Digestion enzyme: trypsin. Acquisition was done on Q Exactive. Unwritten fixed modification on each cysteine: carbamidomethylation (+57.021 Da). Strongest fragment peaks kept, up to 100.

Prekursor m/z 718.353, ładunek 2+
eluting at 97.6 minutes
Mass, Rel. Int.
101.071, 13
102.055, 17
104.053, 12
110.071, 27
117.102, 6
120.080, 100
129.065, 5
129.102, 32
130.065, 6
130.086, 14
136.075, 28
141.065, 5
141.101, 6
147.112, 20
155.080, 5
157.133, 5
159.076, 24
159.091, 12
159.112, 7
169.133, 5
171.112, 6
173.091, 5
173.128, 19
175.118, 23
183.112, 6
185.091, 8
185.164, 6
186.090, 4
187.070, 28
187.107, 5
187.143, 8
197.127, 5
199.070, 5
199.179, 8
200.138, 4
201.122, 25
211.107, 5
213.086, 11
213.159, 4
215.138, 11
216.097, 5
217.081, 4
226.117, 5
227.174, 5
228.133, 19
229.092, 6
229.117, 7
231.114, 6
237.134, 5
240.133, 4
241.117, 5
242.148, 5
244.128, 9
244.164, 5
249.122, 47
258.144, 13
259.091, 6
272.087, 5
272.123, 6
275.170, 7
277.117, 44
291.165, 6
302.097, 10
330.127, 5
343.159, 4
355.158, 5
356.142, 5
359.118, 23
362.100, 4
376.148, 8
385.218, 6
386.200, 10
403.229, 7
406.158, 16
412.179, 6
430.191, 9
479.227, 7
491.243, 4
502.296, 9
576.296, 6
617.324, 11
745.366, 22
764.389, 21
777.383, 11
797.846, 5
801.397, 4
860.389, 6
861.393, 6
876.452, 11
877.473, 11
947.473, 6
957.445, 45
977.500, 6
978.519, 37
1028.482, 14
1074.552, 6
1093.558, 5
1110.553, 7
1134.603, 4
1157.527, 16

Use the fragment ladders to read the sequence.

Precursor record: m/z 718.353 | charge 2+ | neutral mass 1434.691 Da.

y series | from C-terminus | start H2O + H+ (19.018):
y1 147.112: +128.094 = K
y2 275.170: +128.058 = Q
y3 403.229: +128.059 = Q
y4 502.296: +99.067 = V
y5 617.324: +115.028 = D
y6 764.389: +147.065 = F
y7 877.473: +113.084 = L/I
y8 978.519: +101.046 = T
y(n) 1134.603: +156.084 = possibly R, or G + V
Last y -> MH+ (whole peptide): 301.10 = possibly D + W

b ladder (N-terminus first), start = proton (1.007):
b(n) 187.070: +186.063 = possibly W, or A + D, or E + G
b(n) 302.097: +115.027 = D
b(n) 359.118: +57.021 = G

Joining the ladders at b 359.118 and y 978.519: 99.07 = V

What the steps support is <gap 186.063>DGVTLFDVQQK; they leave the rest open. Mass does not tell L from I, so L stands for either.

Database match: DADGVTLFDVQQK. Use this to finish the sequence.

DA accounts for the 186.063 gap (calc. 186.064).
Whole peptide: calculated 1434.699 Da, measured 1434.691.

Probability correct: 90%
Peaks accounted for:
* 147.112 = y1
* 275.170 = y2
* 403.229 = y3
* 502.296 = y4
* 617.324 = y5
* 764.389 = y6
* 877.473 = y7
* 978.519 = y8
* 1134.603 = y10
* 187.070 = b2
* 302.097 = b3
* 359.118 = b4
* 129.102 = y1-H2O
* 130.086 = y1-NH3
* 258.144 = y2-NH3
* 385.218 = y3-H2O
* 386.200 = y3-NH3
* 159.076 = a2
* 272.123 = internal DGV
* 343.159 = internal DVQ
* 101.071 = Q immonium
* 120.080 = F immonium